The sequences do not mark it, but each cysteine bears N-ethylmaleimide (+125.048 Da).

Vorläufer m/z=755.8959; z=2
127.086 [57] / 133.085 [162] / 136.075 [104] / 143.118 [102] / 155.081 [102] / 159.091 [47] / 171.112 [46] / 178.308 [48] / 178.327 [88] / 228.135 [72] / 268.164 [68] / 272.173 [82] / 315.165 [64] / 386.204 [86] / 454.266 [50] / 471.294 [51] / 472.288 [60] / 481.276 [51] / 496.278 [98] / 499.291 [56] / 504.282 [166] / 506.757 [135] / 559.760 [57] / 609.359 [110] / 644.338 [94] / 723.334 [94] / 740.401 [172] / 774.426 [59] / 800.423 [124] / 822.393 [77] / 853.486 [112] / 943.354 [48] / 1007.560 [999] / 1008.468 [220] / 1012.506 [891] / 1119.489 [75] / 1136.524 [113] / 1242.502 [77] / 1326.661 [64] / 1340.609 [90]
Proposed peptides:
#1 LASGGLPDGVGDSLPR (prob. 90%)
Formula: C64H107N19O23
Mass error: -1.0 ppm
Intensity explained: 36%
Observed mass: 1509.777 Da
Peak labels:
y2 +PR	272.173
y4 +SL	472.288
y6 +GD	644.338
y8 +GV	800.423
y10 +PD	1012.506
y10²⁺	506.757
y14	1326.661
b5	386.204
b6 +L	499.291
b6-H2O	481.276
a6	471.294
internal GGL	228.135
internal GLP	268.164
internal SGGL	315.165

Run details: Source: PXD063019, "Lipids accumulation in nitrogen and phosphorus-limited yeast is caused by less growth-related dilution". Species listed for the study: Yarrowia lipolytica and Rhodotorula toruloides. Recorded for this sample: strain: IFO0880; material: cells; method: label-free data-dependent acquisition, Orbitrap Fusion Lumos. The proteins had been digested by trypsin. Note that fragmentation was by HCD.